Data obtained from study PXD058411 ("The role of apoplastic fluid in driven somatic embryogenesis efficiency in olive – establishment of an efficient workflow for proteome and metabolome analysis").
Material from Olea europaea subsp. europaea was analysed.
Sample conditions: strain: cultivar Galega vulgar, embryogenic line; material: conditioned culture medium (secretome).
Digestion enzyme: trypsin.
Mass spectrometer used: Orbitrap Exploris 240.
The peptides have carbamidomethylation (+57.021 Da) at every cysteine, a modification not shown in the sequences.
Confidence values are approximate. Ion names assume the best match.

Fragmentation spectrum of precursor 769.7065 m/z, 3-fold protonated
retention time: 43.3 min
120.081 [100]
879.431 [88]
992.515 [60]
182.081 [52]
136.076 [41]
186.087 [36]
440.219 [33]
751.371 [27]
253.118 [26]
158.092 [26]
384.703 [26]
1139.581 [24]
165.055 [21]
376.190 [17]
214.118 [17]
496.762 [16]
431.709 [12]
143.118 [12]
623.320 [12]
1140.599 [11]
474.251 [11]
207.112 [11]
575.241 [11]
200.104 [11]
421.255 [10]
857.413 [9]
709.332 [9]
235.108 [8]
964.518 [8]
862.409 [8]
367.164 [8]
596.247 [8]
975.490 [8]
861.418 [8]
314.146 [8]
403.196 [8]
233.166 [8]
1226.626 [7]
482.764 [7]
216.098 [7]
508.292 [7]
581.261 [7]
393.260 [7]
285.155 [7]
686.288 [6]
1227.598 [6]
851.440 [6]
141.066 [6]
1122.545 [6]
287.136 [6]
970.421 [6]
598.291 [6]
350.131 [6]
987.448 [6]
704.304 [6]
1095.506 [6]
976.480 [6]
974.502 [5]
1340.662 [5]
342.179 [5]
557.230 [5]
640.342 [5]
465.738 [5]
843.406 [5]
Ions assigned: 182.08 y1, 253.12 y2, 367.16 y3, 421.26 b4, 508.29 b5, 623.32 b6, 751.37 b7, 376.19 b7²⁺, 879.43 b8, 440.22 b8²⁺, 992.52 b9, 496.76 b9²⁺, 1139.58 b10, 1226.63 b11, 1340.66 b13, 857.41 b17²⁺, 235.11 y2-H2O, 350.13 y3-NH3, 861.42 b8-H2O, 862.41 b8-NH3, 431.71 b8-NH3²⁺, 974.50 b9-H2O, 975.49 b9-NH3, 1122.55 b10-NH3, 143.12 a2, 393.26 a4, 851.44 a8, 964.52 a9, 158.09 internal-NA-CO, 186.09 internal-NA, 200.10 internal-AQ, 214.12 internal-VN, 216.10 internal-TN, 285.16 internal-VNA, 287.14 internal-TNA, 314.15 internal-NAQ, 342.18 internal-QVN, 120.08 F immonium, 136.08 Y immonium
Matches:
#1 GLLHSDQQLFSGGSTNAQVNAY, probability 99%
Modifications: none
Molecular formula: C99H151N29O35
Mass error: +2.1 ppm
Explained intensity: 78%
Bond coverage: 13 of 21
Measured neutral mass: 2306.098 Da
Residues the ladder does not order: G1-H4, S14-A17, Q18-V19